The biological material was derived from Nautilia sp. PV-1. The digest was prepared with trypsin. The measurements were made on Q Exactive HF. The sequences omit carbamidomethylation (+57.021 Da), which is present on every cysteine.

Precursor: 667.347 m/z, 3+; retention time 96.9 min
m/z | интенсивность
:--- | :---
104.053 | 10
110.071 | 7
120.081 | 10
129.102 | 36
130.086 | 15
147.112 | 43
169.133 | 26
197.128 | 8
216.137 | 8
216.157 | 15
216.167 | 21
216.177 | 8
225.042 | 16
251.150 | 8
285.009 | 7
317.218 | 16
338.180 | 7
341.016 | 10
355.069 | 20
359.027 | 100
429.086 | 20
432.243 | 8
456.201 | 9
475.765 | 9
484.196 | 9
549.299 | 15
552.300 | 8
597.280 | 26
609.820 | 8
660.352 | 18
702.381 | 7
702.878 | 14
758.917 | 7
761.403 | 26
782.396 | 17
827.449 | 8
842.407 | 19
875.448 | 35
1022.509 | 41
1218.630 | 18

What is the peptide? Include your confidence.
GGMTHLGKPVFNTVEDAVK (99%)

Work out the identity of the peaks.
104.053 Imm-M, 110.071 Imm-H, 120.081 Imm-F, 129.102 y1-H2O+, 130.086 y1-NH3+, 147.112 y1+, 169.133 int. PV-CO, 197.128 int. PV, 251.150 int. HL, 317.218 y3+, 432.243 y4+, 456.201 a5+, 484.196 b5+, 597.280 b6+, 609.820 y11++, 660.352 y6+, 702.381 y13++, 758.917 y14++, 761.403 y7+, 782.396 b8+, 827.449 y15++, 842.407 b16++, 875.448 y8+, 1022.509 y9+, 1218.630 y11+

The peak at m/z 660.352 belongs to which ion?
The peak at m/z 660.352 is y6+: the last 6 residues (VEDAVK), charge 1+.

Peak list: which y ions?
y1, y3, y4, y6, y7, y8, y9, y11, y13, y14 and y15.

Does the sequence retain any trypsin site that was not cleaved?
None were missed.

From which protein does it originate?
Succinate--CoA ligase [ADP-forming] subunit alpha (sucD, B9L5I5, Nautilia profundicola), residues 44 to 62.